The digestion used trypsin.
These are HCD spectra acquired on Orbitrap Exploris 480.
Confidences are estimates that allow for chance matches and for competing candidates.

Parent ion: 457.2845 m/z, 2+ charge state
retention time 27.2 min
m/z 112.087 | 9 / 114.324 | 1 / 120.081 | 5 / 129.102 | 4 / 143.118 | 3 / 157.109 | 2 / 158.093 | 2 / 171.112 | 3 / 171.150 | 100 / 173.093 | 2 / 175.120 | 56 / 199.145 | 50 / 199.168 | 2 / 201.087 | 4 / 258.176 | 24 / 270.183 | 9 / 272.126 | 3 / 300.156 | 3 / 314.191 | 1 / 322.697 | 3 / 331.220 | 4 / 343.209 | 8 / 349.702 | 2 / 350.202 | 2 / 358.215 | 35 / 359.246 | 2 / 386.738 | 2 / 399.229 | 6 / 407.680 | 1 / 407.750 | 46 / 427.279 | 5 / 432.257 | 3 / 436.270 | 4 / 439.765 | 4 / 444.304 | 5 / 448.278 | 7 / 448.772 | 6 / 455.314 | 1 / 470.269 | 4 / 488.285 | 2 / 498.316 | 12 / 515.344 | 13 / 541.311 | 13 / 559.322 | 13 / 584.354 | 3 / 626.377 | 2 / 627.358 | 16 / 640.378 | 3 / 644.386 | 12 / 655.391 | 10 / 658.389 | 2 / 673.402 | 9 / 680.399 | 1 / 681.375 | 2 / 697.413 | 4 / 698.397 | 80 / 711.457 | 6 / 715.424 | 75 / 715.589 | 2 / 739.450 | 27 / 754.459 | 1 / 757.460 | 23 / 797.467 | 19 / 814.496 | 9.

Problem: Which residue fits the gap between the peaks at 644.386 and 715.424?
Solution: The match is alanine (A): gap 71.038, residue mass 71.037.

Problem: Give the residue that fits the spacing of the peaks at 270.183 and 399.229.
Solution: Observed difference: 129.046. Matching residue: glutamate (E). Residue mass: 129.043.

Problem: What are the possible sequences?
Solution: VVAEALRR, 99%

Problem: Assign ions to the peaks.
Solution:
m/z 112.087: immonium R-17
m/z 143.118: internal VA-28
m/z 157.109: y1-18
m/z 158.093: y1-17
m/z 171.112: internal VA
m/z 171.150: a2
m/z 173.093: internal AE-28
m/z 175.120: y1
m/z 199.145: b2
m/z 201.087: internal AE
m/z 258.176: y4^2
m/z 270.183: b3
m/z 272.126: internal AEA
m/z 300.156: internal VAE
m/z 322.697: y5^2
m/z 331.220: y2
m/z 349.702: y6-17^2
m/z 358.215: y6^2
m/z 399.229: b4
m/z 407.750: y7^2
m/z 427.279: y3-17
m/z 444.304: y3
m/z 448.278: p-18^2
m/z 448.772: p-17^2
m/z 498.316: y4-17
m/z 515.344: y4
m/z 626.377: y5-18
m/z 627.358: y5-17
m/z 644.386: y5
m/z 697.413: y6-18
m/z 698.397: y6-17
m/z 711.457: a7
m/z 715.424: y6
m/z 739.450: b7
m/z 797.467: y7-17
m/z 814.496: y7

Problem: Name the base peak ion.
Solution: m/z 171.150: a2, the first 2 residues (VV), charge 1+, minus CO.

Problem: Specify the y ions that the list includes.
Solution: y1, y2, y3, y4, y5, y6 and y7.

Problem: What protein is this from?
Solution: Carbamoyl phosphate synthase large chain (carB, A0A1M6BTE4, Desulfofundulus thermosubterraneus), residues 432 to 439.

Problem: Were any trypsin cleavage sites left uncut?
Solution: 1 missed: after R7.